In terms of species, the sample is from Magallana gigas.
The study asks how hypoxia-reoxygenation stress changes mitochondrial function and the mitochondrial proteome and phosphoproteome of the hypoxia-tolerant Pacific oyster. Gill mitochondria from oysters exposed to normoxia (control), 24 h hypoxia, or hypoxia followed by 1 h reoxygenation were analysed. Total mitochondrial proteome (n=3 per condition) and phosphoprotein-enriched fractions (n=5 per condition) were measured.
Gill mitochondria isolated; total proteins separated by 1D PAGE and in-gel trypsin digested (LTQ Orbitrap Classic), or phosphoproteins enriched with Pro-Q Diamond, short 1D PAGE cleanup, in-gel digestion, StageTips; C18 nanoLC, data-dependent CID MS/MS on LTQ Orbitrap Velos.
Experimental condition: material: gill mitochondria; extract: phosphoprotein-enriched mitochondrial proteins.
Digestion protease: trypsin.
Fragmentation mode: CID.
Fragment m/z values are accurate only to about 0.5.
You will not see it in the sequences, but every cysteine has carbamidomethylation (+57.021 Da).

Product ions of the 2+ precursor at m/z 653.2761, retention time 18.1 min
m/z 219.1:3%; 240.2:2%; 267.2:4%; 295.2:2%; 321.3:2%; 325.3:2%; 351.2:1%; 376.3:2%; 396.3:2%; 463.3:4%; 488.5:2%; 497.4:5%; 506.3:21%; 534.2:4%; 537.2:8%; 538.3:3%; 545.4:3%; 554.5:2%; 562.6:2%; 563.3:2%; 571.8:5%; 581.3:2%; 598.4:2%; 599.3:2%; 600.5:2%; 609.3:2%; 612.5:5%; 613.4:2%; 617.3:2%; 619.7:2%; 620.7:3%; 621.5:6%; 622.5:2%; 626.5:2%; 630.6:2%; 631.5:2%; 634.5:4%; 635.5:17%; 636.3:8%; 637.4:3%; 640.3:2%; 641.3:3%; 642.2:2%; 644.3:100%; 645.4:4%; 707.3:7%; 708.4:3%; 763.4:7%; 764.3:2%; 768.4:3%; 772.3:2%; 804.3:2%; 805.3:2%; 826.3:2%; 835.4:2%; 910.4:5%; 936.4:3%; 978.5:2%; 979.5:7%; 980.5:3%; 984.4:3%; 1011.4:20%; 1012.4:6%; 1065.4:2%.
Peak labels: 644.3 -> precursor-H2O^2+, 506.3 -> y9^2+, 1011.4 -> y9, 763.4 -> y7, 1012.4 -> y9 M+1, 571.8 -> y10^2+, 910.4 -> y8, 463.3 -> y4, 267.2 -> a2, 534.2 -> y5, 376.3 -> y3, 295.2 -> b2, 772.3 -> b6, 764.3 -> y7 M+1
ID: YMTM[+15.9949]NDASTQK
Reliability: confident
Mods: oxidation on M4 | Calculated mass: 1304.5377 Da | Precursor error: -0.0 ppm | Cleavages seen: 7 of 10 | Order not fixed by the main ion series: N5-D6, T9-K11